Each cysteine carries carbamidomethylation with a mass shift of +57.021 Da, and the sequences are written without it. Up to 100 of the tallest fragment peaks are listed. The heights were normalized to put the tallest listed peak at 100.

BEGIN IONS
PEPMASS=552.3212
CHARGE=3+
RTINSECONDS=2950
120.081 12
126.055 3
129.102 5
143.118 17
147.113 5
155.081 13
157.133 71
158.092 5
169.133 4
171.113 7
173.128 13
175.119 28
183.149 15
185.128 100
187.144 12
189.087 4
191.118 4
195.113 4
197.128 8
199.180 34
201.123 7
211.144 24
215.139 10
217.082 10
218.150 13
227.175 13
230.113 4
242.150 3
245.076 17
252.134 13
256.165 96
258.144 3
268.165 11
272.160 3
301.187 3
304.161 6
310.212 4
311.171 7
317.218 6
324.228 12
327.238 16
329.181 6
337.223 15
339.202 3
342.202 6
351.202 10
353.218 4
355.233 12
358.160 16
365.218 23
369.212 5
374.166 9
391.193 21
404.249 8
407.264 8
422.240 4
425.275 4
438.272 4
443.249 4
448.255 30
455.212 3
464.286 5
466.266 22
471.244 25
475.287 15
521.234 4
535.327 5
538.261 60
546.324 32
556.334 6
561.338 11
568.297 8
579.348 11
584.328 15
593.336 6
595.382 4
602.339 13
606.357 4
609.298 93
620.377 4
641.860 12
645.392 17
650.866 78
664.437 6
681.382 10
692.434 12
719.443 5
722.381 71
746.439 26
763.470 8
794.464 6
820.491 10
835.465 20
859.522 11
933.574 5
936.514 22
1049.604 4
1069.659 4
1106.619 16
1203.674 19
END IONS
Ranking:
- ALAVPPGLTLLAFSER, probability 0.99
Chemical formula: C77H127N19O21
Monoisotopic mass: 1653.9454 Da
Explained intensity: 68%
Source protein: Alanine--glyoxylate aminotransferase 1 (COPRO5265_1352, B5Y5X4)
Location: 192-207
Organism: Coprothermobacter proteolyticus
Neutral mass: 1653.942 Da
Fragment matches: 120.081 is F immonium; 143.118 is int AV-CO; 155.081 is int PG; 157.133 is a2; 158.092 is y1-NH3; 169.133 is int VP-CO; 171.113 is int AV; 175.119 is y1; 185.128 is b2; 187.144 is int LT-CO; 189.087 is int SE-CO; 195.113 is int PP; 197.128 is int VP; 215.139 is int LT; 217.082 is int SE; 252.134 is int PPG; 256.165 is b3; 268.165 is int AVP; 272.160 is int GLT; 304.161 is y2; 327.238 is a4; 337.223 is b4-H2O; 351.202 is int VPPG; 355.233 is b4; 365.218 is int AVPP; 369.212 is int PGLT; 374.166 is y3-NH3; 391.193 is y3; 466.266 is int PPGLT; 521.234 is y4-NH3; 538.261 is y4; 546.324 is precursor-H2O+++; 579.348 is int PPGLTL; 593.336 is y11-H2O++; 595.382 is int PGLTLL; 602.339 is y11++; 606.357 is b7; 609.298 is y5; 641.860 is y12-H2O++; 650.866 is y12++; 719.443 is b8; 722.381 is y6; 820.491 is b9; 835.465 is y7; 933.574 is b10; 936.514 is y8; 1049.604 is y9; 1106.619 is y10; 1203.674 is y11
Probable co-eluting peptide: LIDEIPIITVAASVAK, 3+, precursor 551.67. Ions: 147.113 is y1; 218.150 is y2; 227.175 is b2; 317.218 is y3; 342.202 is b3; 404.249 is y4; 471.244 is b4; 475.287 is y5; 584.328 is b5; 645.392 is y7; 681.382 is b6; 746.439 is y8; 794.464 is b7; 859.522 is y9; 1069.659 is y11

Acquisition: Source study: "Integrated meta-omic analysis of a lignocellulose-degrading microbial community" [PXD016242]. Sample conditions: organism: SEM1b microbial consortium (Ruminiclostridium thermocellum, Coprothermobacter proteolyticus, Methanothermobacter thermautotrophicus and others); material: cells from culture; medium: spruce cellulose medium; time: 18 h. Protease for the digest: trypsin. Spectra were recorded on Q Exactive using HCD fragmentation.